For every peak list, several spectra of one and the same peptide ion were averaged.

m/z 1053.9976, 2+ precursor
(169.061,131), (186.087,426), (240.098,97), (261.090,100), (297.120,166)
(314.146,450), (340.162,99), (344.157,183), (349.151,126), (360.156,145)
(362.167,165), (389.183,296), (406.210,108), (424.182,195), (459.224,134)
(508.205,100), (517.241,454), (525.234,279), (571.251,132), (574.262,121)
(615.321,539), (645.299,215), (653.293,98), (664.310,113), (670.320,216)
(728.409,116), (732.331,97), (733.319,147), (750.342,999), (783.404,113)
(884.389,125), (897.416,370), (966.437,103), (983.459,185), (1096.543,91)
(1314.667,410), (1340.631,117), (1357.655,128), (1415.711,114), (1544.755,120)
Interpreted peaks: 169.06 b2-NH3; 186.09 b2; 297.12 b3-NH3; 314.15 b3; 340.16 int QPN; 344.16 y4-H2O; 349.15 int YQG; 360.16 int PDF; 362.17 y4; 389.18 int PQY; 424.18 int PNPD; 459.22 int PDFV; 517.24 int PQYQ; 571.25 int PNPDF; 574.26 int PQYQG; 645.30 int PQYQGA; 653.29 y6; 670.32 int PNPDFV; 732.33 y7-H2O; 733.32 y7-NH3; 750.34 y7; 884.39 b8; 897.42 y8; 966.44 b9-NH3; 983.46 b9; 1096.54 b10; 1340.63 b12-NH3; 1357.66 b12
Proposed peptide: GQQPNPDFVLNFPQYQGAS 99%
Modifications: none
Formula: C95H135N25O30
Calculated monoisotopic mass: 2105.9807 Da
From protein: 3-isopropylmalate dehydratase small subunit (leuD, P30126)
Position in protein: 54-72
Protein's organism: Escherichia coli

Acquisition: The sample originates from Escherichia coli. Fragmentation | HCD.